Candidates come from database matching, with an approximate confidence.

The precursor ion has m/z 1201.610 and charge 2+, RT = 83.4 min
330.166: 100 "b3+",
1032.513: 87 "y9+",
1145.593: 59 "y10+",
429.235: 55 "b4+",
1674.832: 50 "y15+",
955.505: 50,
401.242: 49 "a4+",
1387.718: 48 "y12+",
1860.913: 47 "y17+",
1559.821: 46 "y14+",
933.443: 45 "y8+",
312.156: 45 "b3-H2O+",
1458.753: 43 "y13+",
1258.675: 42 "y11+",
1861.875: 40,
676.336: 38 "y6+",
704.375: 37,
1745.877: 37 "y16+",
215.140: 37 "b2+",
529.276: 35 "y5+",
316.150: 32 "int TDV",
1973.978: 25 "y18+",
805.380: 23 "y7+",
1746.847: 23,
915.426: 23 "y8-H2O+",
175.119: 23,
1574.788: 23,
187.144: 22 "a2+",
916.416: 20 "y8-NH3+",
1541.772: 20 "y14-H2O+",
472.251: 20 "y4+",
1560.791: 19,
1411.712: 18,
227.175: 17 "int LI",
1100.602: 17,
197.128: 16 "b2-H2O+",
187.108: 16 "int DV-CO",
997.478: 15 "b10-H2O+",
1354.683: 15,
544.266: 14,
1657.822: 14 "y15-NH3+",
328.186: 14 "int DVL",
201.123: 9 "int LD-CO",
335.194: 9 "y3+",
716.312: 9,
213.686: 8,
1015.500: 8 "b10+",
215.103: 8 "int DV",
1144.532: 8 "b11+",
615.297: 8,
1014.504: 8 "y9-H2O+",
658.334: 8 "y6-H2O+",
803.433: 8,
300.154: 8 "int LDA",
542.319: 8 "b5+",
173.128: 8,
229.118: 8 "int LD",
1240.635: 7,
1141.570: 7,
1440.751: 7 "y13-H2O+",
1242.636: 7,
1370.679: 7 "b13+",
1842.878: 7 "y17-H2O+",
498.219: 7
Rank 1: ITDVLDADTAELIVQEFGHTSK
Reliability: 99%
Intensity explained: 78%
Precursor neutral mass: 2401.205 Da
Residues the ladder does not order: I1-T2, T20-K22

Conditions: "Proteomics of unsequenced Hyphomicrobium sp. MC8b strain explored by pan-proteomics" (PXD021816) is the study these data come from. Source species: Hyphomicrobium sp. MC8b. Conditions of this sample: strain: MC8b; material: cells; medium: mineral minimal medium; time: exponential phase; genome: PRJEB40967. Digestion protease: trypsin. Instrument: Q Exactive HF.